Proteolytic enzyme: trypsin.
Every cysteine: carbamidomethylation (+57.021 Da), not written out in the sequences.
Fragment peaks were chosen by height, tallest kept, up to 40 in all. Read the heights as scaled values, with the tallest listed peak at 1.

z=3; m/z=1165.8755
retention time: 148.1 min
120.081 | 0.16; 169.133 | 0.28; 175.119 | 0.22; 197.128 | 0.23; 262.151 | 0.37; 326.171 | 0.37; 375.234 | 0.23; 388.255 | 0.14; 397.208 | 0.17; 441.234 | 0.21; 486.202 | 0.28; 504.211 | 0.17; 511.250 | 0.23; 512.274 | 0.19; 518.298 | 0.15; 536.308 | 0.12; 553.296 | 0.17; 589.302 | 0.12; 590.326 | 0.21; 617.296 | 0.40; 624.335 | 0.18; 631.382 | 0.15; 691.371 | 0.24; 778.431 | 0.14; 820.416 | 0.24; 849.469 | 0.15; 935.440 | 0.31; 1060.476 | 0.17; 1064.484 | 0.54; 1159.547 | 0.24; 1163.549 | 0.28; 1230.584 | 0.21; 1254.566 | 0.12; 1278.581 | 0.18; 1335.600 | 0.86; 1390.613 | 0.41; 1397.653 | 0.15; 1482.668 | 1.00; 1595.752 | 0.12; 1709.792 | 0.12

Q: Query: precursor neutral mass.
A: Result 3494.605 Da; calc: (m/z − 1.00728) × 3.

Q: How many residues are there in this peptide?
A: It has 32 residues.

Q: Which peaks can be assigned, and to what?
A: 120.08 is immonium F | 169.13 is internal-PV-CO | 175.12 is y1 | 197.13 is internal-PV | 262.15 is y2 | 326.17 is internal-PVE | 375.23 is y3 | 397.21 is internal-PVEA | 486.20 is internal-CPVE | 511.25 is internal-PVEAN | 553.30 is b6-CH4SO | 589.30 is a6 | 590.33 is y5 | 617.30 is b6 | 624.34 is internal-PVEANI | 691.37 is y6 | 820.42 is y7 | 935.44 is y8 | 1060.48 is b10 | 1064.48 is y9 | 1159.55 is b11 | 1163.55 is y10 | 1230.58 is b12 | 1278.58 is y11 | 1335.60 is y12 | 1390.61 is b13 | 1482.67 is y13 | 1595.75 is y14 | 1709.79 is y15

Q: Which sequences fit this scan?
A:
- IEGGLM[Oxidation]PSCVVACPVEANIFGDVEDETSQISR: 0.95

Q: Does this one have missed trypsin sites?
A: Zero missed sites.

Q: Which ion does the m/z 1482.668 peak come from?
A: Peak m/z 1482.668 -> y13: the last 13 residues (FGDVEDETSQISR), charge 1+.